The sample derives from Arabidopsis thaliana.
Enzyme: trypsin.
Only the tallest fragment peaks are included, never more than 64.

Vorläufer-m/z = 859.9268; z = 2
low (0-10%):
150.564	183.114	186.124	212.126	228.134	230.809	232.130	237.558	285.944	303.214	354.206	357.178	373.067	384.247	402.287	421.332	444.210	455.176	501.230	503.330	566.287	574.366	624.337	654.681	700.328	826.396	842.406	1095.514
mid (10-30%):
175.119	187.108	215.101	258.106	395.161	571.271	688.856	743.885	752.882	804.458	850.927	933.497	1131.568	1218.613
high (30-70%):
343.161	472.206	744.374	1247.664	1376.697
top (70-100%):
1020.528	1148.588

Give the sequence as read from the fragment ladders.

A neutral mass of 1717.839 Da follows from the precursor at m/z 859.9268 with charge 2+.

y series read C-terminus first; origin at water plus a proton (19.018):
y1 175.119: +156.101 = R
y2 303.214: +128.095 = K
y3 402.287: +99.073 = V
y4 503.330: +101.043 = T
y5 574.366: +71.036 = A
y7 804.458: +230.092 = a mass that would fit E + T, or M + V
y8 933.497: +129.039 = E
y9 1020.528: +87.031 = S
y10 1148.588: +128.060 = Q
y11 1247.664: +99.076 = V
y12 1376.697: +129.033 = E
Taking the last y ion from MH+ leaves 342.15 = residues left unassigned

b ladder from the N-terminus, baseline proton = 1.007:
b2 215.101: +214.094 = a mass that would fit D + V
b3 343.161: +128.060 = Q
b4 472.206: +129.045 = E
b5 571.271: +99.065 = V

Combined: [214.094 Da]QEVQSE[230.092 Da]ATVKR. These steps give only the mass of each gap.

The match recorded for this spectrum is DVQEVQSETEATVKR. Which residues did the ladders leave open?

DV accounts for the 214.094 gap (calc. 214.095).
TE accounts for the 230.092 gap (calc. 230.090).
Whole peptide: calculated 1717.848 Da, measured 1717.839.

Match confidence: secure
Assignments: 175.119 = y1+; 187.108 = a2+; 215.101 = b2+; 228.134 = internal VQ; 303.214 = y2+; 343.161 = b3+; 357.178 = internal VQE; 402.287 = y3+; 444.210 = a4+; 455.176 = b4-NH3+; 472.206 = b4+; 503.330 = y4+; 566.287 = y10-NH3++; 571.271 = b5+; 574.366 = y5+; 624.337 = y11++; 688.856 = y12++; 743.885 = y13-H2O++; 744.374 = y13-NH3++; 752.882 = y13++; 804.458 = y7+; 850.927 = p-H2O++; 933.497 = y8+; 1020.528 = y9+; 1131.568 = y10-NH3+; 1148.588 = y10+; 1247.664 = y11+; 1376.697 = y12+